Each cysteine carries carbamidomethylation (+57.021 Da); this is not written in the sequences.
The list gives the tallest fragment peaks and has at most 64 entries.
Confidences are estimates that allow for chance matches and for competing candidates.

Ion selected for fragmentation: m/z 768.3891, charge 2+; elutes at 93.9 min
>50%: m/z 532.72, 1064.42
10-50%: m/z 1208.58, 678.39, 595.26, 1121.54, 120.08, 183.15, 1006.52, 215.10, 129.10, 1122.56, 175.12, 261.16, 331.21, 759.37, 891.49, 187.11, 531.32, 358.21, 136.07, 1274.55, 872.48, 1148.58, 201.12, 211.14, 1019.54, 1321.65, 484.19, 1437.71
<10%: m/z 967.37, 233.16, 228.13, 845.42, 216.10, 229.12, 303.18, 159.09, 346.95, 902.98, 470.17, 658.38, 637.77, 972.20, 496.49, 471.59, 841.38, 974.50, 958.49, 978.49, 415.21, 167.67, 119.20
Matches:
- VDLSDDNVFTVGVR (prob. 0.99)
Mods: none
Formula: C66H106N18O24
Calculated monoisotopic mass: 1534.7627 Da
Precursor mass error: +0.6 ppm
Matched intensity: 33%
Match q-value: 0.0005
Observed mass: 1534.764 Da
Order not fixed by the main ion series: V1-D2, N7-V8, T10-V11, G12-V13
Marked peaks:
- immonium F, 120.08
- y1, 175.12
- a2, 187.11
- b2, 215.10
- y3, 331.21
- y5, 531.32
- y6, 678.39
- precursor-H2O++, 759.37
- y8, 891.49
- y9, 1006.52
- y10, 1121.54
- y11, 1208.58
- y12, 1321.65

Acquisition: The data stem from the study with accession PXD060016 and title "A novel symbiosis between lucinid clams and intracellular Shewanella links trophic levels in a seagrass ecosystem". Conditions of this sample: organism: Loripes orbiculatus with symbionts (Candidatus Thiodiazotropha taylori, Shewanella sp.); material: gill tissue; setting: intertidal seagrass sediment. Protease: trypsin. Which instrument and fragmentation? Q Exactive HF and HCD.